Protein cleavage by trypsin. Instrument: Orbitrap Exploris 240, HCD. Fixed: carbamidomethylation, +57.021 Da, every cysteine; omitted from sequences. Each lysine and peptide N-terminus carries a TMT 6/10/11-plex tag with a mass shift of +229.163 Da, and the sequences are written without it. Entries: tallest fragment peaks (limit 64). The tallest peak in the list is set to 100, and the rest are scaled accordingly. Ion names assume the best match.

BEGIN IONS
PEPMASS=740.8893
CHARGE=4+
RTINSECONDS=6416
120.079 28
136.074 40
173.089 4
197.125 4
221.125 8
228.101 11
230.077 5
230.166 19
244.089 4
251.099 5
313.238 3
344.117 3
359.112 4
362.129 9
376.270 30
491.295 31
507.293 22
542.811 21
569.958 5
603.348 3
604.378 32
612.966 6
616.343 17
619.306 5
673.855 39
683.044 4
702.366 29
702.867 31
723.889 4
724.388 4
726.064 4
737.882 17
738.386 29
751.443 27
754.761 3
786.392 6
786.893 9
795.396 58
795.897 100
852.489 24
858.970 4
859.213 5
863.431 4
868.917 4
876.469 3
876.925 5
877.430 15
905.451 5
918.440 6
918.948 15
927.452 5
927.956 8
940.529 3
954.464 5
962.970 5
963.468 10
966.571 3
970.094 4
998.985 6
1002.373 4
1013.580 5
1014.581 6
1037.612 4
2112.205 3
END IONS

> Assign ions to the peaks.
376.270 -> y1, 491.295 -> y2, 604.378 -> y3, 751.443 -> y4, 852.489 -> y5, 1013.580 -> b7, 507.293 -> b7++, 542.811 -> b8++, 616.343 -> b9++, 673.855 -> b10++, 702.366 -> b11++, 737.882 -> b12++, 795.396 -> b13++, 876.925 -> b14++, 927.452 -> b15++, 962.970 -> b16++, 786.392 -> b13-H2O++, 918.440 -> b15-H2O++, 954.464 -> b16-NH3++, 173.089 -> TA internal, 244.089 -> DGA internal, 359.112 -> DGAD internal, 120.079 -> immonium F, 136.074 -> immonium Y, 230.166 -> cleaved tag, 702.867 -> b11++ isotope, 738.386 -> b12++ isotope, 786.893 -> b13-H2O++ isotope, 795.897 -> b13++ isotope, 927.956 -> b15++ isotope, 963.468 -> b16++ isotope, 1014.581 -> b7 isotope

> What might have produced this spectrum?
LRSQALDAFDGADYTAAITFLDK, 0.99

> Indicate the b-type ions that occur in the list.
b7, b8, b9, b10, b11, b12, b13, b14, b15 and b16.

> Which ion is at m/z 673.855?
The signal at m/z 673.855 is annotated b10++: the first 10 residues (LRSQALDAFD), charge 2+.

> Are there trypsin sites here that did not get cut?
n = 1; after R2.